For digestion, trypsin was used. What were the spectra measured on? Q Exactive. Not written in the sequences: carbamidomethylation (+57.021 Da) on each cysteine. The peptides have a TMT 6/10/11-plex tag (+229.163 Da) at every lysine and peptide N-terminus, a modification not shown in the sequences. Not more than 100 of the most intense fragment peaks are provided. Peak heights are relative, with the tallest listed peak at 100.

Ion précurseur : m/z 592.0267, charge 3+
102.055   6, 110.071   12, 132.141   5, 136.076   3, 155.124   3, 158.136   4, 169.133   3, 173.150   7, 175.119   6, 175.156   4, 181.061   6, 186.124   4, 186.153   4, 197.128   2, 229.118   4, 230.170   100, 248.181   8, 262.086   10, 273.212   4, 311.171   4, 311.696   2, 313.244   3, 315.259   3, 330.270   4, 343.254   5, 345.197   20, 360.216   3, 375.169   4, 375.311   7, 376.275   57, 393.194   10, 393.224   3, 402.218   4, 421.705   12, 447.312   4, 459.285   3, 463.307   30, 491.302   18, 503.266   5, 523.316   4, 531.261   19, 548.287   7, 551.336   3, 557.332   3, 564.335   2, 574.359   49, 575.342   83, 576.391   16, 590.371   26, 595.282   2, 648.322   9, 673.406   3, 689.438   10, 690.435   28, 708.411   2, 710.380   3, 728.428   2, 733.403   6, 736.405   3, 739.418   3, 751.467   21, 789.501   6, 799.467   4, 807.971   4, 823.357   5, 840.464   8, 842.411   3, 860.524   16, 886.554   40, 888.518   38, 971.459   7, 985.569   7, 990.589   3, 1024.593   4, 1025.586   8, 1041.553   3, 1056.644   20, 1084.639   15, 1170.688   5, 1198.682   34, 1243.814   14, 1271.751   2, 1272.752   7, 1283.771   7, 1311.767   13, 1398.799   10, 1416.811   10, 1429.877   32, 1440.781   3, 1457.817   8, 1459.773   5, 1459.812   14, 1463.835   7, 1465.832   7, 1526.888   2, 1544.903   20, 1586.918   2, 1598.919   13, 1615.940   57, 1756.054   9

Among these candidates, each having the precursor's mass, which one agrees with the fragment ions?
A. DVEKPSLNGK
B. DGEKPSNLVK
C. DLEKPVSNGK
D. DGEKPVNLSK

Option D.

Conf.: very strong
Ion assignments: 230.170 [tag ion]; 376.275 [y1]; 886.554 [y6]; 888.518 [b4]; 1198.682 [b7]; 1429.877 [y9]; 463.307 [y2]; 690.435 [y4]; 345.197 [b1]; 1056.644 [a6]; 531.261 [b3]; 860.524 [a4]; 576.391 [y3]; 1084.639 [b6]; 1243.814 [y7]; 1311.767 [b8]; 1398.799 [b9]; 1283.771 [a8]; 985.569 [b5]; 102.055 [E immonium]; 789.501 [y5]; 503.266 [a3]; 1170.688 [a7]; 311.171 [int PVN]; 402.218 [b2]; 673.406 [y4-NH3]